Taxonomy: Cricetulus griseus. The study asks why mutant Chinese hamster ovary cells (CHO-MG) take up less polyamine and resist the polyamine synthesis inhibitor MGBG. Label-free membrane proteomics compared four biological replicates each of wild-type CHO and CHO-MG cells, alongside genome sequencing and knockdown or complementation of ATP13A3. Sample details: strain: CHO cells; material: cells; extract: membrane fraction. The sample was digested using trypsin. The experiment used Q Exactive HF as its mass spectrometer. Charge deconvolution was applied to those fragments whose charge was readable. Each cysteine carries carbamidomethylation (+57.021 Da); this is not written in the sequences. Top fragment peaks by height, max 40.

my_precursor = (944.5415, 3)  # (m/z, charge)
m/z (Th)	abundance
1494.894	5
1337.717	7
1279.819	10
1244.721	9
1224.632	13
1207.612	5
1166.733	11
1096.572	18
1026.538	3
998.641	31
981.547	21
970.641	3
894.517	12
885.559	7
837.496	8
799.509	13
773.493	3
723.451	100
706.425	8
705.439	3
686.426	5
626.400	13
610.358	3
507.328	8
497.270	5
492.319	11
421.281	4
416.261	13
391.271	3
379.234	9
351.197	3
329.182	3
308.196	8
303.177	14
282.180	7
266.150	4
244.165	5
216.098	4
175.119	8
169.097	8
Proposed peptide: KAPPLPPALIPALSQLQDSGNPPLIQR (near certain, 99%)
Modified residues: none
Chemical formula: C129H215N35O36
Calculated monoisotopic mass: 2830.6069 Da
Precursor error: -1.5 ppm
Bonds covered: 16 of 26
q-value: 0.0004
Assignments: {"169.097": "internal AP", "175.119": "y1", "216.098": "internal SQ", "266.150": "internal APP", "282.180": "internal PAL", "303.177": "y2", "308.196": "internal PPL", "329.182": "internal LSQ", "379.234": "internal APPL", "416.261": "y3", "421.281": "internal PPLI", "492.319": "internal PPALI", "497.270": "internal PALSQ", "507.328": "b5", "610.358": "internal PALSQL", "626.400": "y5", "706.425": "y6-NH3", "723.451": "y6", "837.496": "y7", "885.559": "b9", "894.517": "y8", "970.641": "a10", "981.547": "y9", "998.641": "b10", "1096.572": "y10", "1166.733": "b12", "1207.612": "y11-NH3", "1224.632": "y11", "1279.819": "b13", "1337.717": "y12", "1494.894": "b15"}